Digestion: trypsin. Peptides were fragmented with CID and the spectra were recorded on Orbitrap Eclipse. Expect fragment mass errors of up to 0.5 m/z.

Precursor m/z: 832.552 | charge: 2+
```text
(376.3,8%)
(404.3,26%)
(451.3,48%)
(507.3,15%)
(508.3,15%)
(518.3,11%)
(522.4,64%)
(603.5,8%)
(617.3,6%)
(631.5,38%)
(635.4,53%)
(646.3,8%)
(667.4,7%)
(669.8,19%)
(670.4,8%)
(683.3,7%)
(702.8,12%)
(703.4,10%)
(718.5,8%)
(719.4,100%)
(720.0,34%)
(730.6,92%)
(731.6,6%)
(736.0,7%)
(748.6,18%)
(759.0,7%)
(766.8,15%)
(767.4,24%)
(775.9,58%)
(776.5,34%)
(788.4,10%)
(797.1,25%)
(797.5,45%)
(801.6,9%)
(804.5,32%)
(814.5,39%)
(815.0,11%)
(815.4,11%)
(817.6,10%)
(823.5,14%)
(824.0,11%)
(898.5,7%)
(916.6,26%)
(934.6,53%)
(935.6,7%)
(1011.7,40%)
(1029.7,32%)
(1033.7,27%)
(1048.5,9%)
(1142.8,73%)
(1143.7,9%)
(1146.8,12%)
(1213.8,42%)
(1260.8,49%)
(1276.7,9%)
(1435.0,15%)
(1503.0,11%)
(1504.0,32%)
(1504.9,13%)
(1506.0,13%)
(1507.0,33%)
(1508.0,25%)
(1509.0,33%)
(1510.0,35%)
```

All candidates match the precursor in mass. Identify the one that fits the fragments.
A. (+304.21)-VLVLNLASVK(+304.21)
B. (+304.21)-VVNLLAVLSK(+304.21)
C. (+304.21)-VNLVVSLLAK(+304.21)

(+304.21)-VNLVVSLLAK(+304.21), labeled C. The counts of b and y ions that match are 6 for A, 7 for B and 16 for C.

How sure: near certain, 99%
Peaks accounted for: 451.3 = y1 | 522.4 = y2 | 635.4 = y3 | 748.6 = y4 | 934.6 = y6 | 1033.7 = y7 | 1146.8 = y8 | 1260.8 = y9 | 404.3 = b1 | 518.3 = b2 | 631.5 = b3 | 730.6 = b4 | 916.6 = b6 | 1029.7 = b7 | 1142.8 = b8 | 1213.8 = b9 | 817.6 = y5-H2O | 898.5 = b6-H2O | 1011.7 = b7-H2O | 376.3 = a1 | 603.5 = a3 | 801.6 = a5 | 823.5 = prec-H2O²⁺ | 935.6 = y6+i | 1143.7 = b8+i